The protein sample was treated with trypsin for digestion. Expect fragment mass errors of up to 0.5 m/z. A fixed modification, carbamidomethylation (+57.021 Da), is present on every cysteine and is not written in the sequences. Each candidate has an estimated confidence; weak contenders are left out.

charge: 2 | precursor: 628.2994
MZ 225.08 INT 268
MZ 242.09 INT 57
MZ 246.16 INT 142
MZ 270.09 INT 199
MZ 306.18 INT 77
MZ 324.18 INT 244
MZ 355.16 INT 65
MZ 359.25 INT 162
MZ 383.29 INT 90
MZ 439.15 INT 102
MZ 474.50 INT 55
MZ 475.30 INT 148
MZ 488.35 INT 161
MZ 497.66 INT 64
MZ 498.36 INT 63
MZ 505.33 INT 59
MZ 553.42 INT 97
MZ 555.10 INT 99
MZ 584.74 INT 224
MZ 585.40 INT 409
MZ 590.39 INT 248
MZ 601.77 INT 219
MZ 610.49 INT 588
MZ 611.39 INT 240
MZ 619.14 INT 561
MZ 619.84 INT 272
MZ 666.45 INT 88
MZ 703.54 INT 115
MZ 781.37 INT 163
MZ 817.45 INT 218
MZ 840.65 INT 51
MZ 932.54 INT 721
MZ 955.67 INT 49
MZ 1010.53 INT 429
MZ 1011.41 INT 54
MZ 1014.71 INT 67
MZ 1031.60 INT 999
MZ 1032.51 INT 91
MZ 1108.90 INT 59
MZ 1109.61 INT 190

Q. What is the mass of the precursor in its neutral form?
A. By the relation M = (m/z − 1.00728) × 2, M is 1254.584 Da.

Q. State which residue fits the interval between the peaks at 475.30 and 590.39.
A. The step is 115.09; aspartate (D) has residue mass 115.03 and matches it.

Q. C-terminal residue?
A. That is lysine (K).

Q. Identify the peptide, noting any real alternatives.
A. SHVDNIDNDVK - very strong, 99%

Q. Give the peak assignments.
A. b2 = 225.08 | y2 = 246.16 | b3-H2O = 306.18 | b3 = 324.18 | b4 = 439.15 | y4 = 475.30 | b5 = 553.42 | y10++ = 584.74 | y5 = 590.39 | precursor-H2O++ = 619.14 | b6 = 666.45 | y6 = 703.54 | b7 = 781.37 | y7 = 817.45 | y8 = 932.54 | b9 = 1010.53 | b9 isotope = 1011.41 | y9 = 1031.60 | y9 isotope = 1032.51 | b10 = 1109.61

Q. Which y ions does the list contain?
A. y2, y4, y5, y6, y7, y8, y9 and y10.

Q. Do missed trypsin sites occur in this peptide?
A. Zero missed sites.